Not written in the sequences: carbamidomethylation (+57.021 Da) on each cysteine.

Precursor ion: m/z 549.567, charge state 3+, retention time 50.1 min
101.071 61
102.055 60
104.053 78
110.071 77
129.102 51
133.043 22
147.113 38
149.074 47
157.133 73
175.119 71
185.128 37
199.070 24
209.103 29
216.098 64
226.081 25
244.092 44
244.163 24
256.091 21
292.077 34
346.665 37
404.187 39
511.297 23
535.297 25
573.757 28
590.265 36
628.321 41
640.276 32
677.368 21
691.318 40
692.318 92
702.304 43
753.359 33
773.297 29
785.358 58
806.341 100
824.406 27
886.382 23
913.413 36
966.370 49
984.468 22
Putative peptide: NEGAEIM[+15.9949]LCHDADR
Probability correct: 90%
Mods: oxidation on M7; Calculated mass: 1645.6825 Da; Cleavages seen: 5 of 13; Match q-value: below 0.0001; Observed mass: 1645.679 Da; Stretches of unproven order: N1-E2, G3-E5, I6-M7, C9-D13
Matched peaks:
mz,ion
104.053,imm M
110.071,imm H
175.119,y1
216.098,a2
102.055,imm E
244.092,b2
702.304,y12²⁺
773.297,y6
573.757,y9²⁺
226.081,b2-H2O
886.382,y7
133.043,imm C(cam)

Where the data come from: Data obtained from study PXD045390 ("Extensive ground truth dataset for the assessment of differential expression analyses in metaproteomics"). The proteins had been digested by trypsin. Fragmentation: HCD; instrument: Orbitrap Exploris 480.